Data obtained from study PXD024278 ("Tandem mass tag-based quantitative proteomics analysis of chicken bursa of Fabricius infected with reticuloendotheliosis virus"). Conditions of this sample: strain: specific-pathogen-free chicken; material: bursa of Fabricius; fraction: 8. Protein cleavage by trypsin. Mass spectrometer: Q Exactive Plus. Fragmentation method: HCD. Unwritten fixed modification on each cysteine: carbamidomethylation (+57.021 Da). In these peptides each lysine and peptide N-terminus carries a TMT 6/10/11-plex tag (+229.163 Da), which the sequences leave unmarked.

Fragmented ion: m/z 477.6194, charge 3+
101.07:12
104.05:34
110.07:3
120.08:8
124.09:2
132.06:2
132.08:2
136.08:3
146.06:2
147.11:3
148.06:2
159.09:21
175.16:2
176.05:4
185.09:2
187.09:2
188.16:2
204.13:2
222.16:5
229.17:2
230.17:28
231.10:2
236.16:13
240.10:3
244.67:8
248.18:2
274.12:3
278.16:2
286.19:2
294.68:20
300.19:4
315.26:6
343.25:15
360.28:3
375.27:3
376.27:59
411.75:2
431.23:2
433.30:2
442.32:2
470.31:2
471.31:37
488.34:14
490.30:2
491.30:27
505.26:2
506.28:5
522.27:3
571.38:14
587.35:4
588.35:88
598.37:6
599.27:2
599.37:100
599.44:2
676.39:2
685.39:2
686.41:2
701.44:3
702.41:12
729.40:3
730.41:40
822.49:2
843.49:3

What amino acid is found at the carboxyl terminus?
Lysine, K.

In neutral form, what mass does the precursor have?
M = (m/z − 1.00728) × 3 = 1429.836 Da.

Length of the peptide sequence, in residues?
Residues: 8.

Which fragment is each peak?
- y1 +K, 376.27
- y2 +D, 491.30
- y3 +P, 588.35
- y3 2+, 294.68
- y4 +L, 701.44
- y5 3+ +M, 278.16
- b1 +I, 343.25
- b2 +Q, 471.31
- b3 +Q, 599.37
- b4 +M, 730.41
- b5 +L, 843.49
- a1, 315.26
- a3, 571.38
- a4, 702.41
- Imm-Q, 101.07
- Imm-M, 104.05
- whole tag, 230.17

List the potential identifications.
IQQMLPDK (confident)